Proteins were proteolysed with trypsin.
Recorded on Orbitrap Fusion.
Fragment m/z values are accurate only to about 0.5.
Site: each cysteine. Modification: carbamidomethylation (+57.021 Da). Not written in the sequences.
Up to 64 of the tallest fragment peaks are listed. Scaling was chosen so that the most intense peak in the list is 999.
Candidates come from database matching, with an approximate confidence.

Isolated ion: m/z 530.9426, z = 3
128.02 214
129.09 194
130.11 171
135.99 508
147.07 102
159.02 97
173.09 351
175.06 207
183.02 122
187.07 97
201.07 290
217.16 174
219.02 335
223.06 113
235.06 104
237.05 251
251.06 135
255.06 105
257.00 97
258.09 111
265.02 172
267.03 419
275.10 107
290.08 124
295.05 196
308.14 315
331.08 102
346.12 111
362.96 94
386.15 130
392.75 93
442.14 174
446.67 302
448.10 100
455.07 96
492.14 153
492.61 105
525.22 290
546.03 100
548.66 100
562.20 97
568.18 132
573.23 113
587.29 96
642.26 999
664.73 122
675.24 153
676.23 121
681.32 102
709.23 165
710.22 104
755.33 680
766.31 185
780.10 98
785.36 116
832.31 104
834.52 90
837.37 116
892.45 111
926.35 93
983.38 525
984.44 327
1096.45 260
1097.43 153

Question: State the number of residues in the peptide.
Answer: Length: 13 residues.

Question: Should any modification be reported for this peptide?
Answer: No, nothing to report.

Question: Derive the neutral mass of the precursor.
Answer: 1589.806 Da = 3 × (m/z − 1.00728).

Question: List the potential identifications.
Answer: VTYMIGCLQHLQK
Certainty: 99%

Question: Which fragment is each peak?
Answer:
135.99	Imm-Y
147.07	y1
173.09	a2
183.02	b2-H2O
201.07	b2
275.10	y2
492.14	y8^2+
525.22	y4
548.66	y9^2+
766.31	y6
926.35	y7
983.38	y8
984.44	y8 M+1
1096.45	y9
1097.43	y9 M+1

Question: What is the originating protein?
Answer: Deoxyribodipyrimidine photo-lyase (Tery_1113, Q116U8), residues 52 to 64.

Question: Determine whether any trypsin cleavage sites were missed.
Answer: There are none.

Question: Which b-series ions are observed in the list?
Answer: b2.